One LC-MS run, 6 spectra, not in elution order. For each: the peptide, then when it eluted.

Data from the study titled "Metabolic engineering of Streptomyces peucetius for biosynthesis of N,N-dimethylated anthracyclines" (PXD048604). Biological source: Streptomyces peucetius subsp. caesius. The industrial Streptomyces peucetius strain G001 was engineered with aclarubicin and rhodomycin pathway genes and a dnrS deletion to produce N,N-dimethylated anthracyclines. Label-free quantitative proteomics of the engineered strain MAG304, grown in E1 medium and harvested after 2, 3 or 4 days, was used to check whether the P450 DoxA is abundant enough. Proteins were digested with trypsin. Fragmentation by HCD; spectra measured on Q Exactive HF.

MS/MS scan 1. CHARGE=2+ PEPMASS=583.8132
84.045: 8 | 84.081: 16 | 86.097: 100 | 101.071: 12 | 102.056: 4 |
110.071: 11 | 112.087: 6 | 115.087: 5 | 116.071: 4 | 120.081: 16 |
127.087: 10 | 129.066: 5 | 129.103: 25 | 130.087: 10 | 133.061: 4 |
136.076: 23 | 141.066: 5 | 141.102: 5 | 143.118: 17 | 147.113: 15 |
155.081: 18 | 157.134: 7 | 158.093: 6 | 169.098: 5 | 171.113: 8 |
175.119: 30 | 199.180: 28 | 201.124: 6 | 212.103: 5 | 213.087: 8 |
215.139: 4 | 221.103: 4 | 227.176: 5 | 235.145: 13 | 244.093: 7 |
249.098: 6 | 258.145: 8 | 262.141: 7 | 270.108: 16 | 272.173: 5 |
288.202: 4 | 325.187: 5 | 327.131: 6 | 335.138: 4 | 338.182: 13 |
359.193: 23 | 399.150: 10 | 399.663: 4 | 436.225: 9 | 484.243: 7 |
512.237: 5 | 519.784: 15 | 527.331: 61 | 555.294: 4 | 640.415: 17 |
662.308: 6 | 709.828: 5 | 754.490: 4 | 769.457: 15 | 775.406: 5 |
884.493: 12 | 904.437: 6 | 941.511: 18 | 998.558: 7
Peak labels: y_1 +R at 175.119 | y_2 +L at 288.202 | y_5 +PAA at 527.331 | y_6 +L at 640.415 | y_7 +E at 769.457 | y_8 +D at 884.493 | y_9 +G at 941.511 | y_10(2+) +P at 519.784 | b_2 +AG at 129.066 | y_1-17 at 158.093 | a_2 at 101.071 | internal GPG at 212.103 | internal PGD at 270.108 | internal GPGD at 327.131 | internal PGDE at 399.150 | internal PGDEL at 512.237 | immonium E-18 at 84.045 | immonium L/I at 86.097 | immonium E at 102.056 | immonium R-17 at 112.087
Candidate: AGPGDELPAALR [very high, 99%]
Elution time: 41.2 minutes

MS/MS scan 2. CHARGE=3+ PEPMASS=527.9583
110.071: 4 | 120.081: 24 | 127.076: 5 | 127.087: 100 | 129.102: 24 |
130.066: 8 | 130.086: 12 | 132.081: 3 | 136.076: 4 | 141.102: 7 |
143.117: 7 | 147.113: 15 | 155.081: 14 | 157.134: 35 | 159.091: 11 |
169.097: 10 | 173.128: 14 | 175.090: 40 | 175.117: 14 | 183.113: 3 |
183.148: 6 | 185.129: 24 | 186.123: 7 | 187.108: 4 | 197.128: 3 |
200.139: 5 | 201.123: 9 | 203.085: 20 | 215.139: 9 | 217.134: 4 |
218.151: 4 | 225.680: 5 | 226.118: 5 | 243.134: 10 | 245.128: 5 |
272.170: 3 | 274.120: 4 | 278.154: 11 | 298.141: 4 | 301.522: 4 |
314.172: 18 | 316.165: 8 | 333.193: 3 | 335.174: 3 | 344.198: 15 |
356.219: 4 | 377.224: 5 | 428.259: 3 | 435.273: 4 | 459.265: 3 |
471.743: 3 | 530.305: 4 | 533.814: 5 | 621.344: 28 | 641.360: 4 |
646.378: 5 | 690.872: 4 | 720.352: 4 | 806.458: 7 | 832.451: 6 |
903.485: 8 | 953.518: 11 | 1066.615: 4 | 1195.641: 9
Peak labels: y_1 +K at 147.113 | y_2 +M at 278.154 | y_3 +V at 377.224 | y_5 +PF at 621.344 | y_6 +K[Carbamidomethyl] at 806.458 | y_7 +F at 953.518 | y_8 +L at 1066.615 | y_8(2+) at 533.814 | y_9 +E at 1195.641 | b_2 +AM at 203.085 | b_3 +A at 274.120 | y_1-18 at 129.102 | y_1-17 at 130.086 | a_2 at 175.090 | internal ALE at 314.172 | internal PFV at 344.198 | internal LEL at 356.219 | immonium F at 120.081
Candidate: AMALELFK[Carbamidomethyl]PFVMK [high, 90%]
Elution time: 64.4 minutes

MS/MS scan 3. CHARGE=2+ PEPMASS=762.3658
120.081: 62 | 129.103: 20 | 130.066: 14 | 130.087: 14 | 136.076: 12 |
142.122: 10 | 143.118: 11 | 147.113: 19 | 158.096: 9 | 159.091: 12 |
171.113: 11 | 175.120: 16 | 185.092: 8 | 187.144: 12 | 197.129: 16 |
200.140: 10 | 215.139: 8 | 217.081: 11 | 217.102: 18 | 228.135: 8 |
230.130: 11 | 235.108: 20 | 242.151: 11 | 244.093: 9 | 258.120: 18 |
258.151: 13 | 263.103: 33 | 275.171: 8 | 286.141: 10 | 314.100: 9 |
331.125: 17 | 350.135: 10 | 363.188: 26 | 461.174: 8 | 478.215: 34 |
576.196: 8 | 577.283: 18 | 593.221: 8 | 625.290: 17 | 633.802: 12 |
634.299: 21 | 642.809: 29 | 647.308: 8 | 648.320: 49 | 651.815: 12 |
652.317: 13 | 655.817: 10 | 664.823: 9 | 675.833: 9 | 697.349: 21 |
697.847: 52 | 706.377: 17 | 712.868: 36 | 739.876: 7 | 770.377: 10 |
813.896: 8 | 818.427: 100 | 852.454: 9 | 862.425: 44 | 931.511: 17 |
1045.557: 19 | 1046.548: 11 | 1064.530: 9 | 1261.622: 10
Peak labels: y_1 +K at 147.113 | y_3 +SE at 363.188 | y_4 +D at 478.215 | y_5 +V at 577.283 | y_6 +A at 648.320 | y_8 +GI at 818.427 | y_9 +I at 931.511 | y_10 +N at 1045.557 | y_12 +SE at 1261.622 | b_2 +FD at 263.103 | b_3 +S at 350.135 | b_5 +EN at 593.221 | y_1-18 at 129.103 | y_1-17 at 130.087 | b_5-17 at 576.196 | a_2 at 235.108 | internal IG-28 at 143.118 | internal IG at 171.113 | internal NI-28 at 200.140 | internal SE at 217.081 | internal NI at 228.135 | internal GIA at 242.151 | internal EN at 244.093 | internal AVD at 286.141 | internal SEN at 331.125 | immonium F at 120.081
Candidate: FDSENIGIAVDSEK [very high, 99%]
Elution time: 41.0 minutes

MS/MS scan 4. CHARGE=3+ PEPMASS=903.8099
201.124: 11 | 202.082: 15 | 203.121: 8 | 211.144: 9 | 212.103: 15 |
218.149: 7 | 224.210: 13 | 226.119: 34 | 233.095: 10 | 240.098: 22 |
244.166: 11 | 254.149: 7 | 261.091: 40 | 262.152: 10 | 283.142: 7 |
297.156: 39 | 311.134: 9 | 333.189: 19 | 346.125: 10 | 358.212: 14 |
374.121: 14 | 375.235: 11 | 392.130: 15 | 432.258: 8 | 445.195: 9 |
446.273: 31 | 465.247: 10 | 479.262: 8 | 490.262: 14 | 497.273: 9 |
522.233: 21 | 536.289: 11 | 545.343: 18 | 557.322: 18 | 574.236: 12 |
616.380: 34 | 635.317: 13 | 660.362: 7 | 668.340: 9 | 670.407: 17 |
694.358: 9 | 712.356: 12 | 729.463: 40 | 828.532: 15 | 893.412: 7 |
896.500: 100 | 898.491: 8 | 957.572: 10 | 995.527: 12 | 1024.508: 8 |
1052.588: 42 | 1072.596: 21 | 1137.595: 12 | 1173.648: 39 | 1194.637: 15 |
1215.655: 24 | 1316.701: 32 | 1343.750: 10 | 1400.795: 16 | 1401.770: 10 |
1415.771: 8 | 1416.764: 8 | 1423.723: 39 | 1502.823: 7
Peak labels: y_2 +SR at 262.152 | y_3 +A at 333.189 | y_4 +L at 446.273 | y_5 +V at 545.343 | y_6 +A at 616.380 | y_7 +I at 729.463 | y_8 +V at 828.532 | y_9 +E at 957.572 | y_10 +D at 1072.596 | y_11 +T at 1173.648 | y_13 +GL at 1343.750 | b_2 +TV at 201.124 | b_5 +PQA at 497.273 | b_5-18 at 479.262 | internal PQA at 297.156 | internal TDE at 346.125 | internal TDEV at 445.195 | internal PQAPA at 465.247
Candidate: TVPQAPAAGTAQDTGGLTDEVIAVLASR [very high, 99%]
Elution time: 65.7 minutes

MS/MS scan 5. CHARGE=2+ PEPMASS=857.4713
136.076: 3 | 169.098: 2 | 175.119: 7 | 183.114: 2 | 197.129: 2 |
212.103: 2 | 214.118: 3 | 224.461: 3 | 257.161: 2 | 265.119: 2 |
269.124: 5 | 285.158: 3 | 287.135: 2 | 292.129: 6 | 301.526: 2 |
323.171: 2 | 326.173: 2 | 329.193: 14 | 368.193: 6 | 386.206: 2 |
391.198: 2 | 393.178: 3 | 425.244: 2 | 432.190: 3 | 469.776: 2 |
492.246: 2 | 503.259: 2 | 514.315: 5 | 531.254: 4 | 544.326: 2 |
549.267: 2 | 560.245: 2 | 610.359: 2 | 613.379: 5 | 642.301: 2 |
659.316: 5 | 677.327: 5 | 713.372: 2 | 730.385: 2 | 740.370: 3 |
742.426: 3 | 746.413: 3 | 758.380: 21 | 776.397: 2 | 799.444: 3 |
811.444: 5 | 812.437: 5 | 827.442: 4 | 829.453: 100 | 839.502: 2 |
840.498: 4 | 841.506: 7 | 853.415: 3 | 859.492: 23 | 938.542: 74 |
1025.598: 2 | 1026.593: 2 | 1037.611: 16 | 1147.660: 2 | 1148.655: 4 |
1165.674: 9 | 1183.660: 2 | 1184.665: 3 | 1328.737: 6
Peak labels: y_1 +R at 175.119 | y_3 +PG at 329.193 | y_4 +K[Carbamidomethyl] at 514.315 | y_5 +V at 613.379 | y_6 +E at 742.426 | y_7 +V at 841.506 | y_8 +P at 938.542 | y_8(2+) at 469.776 | y_9 +V at 1037.611 | y_10 +Q at 1165.674 | y_11 +Y at 1328.737 | b_3 +VGG at 214.118 | b_4 +A at 285.158 | b_5 +T at 386.206 | b_6 +Y at 549.267 | b_7 +Q at 677.327 | b_8 +V at 776.397 | y_10-18 at 1147.660 | y_10-17 at 1148.655 | b_5-18 at 368.193 | b_6-18 at 531.254 | b_7-18 at 659.316 | b_8-18 at 758.380 | a_4 at 257.161 | internal VP at 197.129 | internal TY at 265.119 | internal GGAT at 287.135 | internal YQ at 292.129 | internal PVE at 326.173 | internal YQV at 391.198 | internal TYQ at 393.178 | internal VPVE at 425.244 | internal TYQV at 492.246 | internal PVEVK[Carbamidomethyl] at 610.359 | immonium Y at 136.076
Candidate: VGGATYQVPVEVK[Carbamidomethyl]PGR [high, 90%]
Elution time: 35.0 minutes

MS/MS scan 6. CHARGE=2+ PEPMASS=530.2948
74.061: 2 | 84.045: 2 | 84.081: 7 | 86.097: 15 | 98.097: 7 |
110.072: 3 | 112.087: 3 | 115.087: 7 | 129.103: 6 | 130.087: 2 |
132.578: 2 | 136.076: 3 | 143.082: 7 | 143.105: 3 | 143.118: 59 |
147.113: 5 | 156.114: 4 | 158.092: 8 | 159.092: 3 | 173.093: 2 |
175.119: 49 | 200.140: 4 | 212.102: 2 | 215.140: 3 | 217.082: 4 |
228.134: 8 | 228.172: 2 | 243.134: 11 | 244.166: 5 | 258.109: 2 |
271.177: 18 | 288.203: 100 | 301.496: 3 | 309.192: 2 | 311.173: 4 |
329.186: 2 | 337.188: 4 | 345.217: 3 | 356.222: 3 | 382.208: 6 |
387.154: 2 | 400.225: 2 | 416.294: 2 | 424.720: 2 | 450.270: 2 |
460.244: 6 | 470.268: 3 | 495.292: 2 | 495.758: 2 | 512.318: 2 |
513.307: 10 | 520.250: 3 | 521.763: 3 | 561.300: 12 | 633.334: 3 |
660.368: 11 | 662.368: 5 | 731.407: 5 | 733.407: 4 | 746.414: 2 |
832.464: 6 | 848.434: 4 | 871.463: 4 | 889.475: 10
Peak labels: y_1 +R at 175.119 | y_5 at 561.300 | y_6 +V at 660.368 | y_7 +A at 731.407 | y_9 +GT at 889.475 | b_2 +[Carbamidomethyl]-LG at 228.134 | b_3 +T at 329.186 | y_1-17 at 158.092 | y_9-18 at 871.463 | b_3-18 at 311.173 | b_4-18 at 382.208 | a_1 at 143.118 | a_2 at 200.140 | internal TA at 173.093 | immonium T at 74.061 | immonium L/I at 86.097 | immonium R-17 at 112.087
Candidate: [Carbamidomethyl]-LGTAVTAVDR [high, 85%] or something else [very low, 15%]
Elution time: 27.9 minutes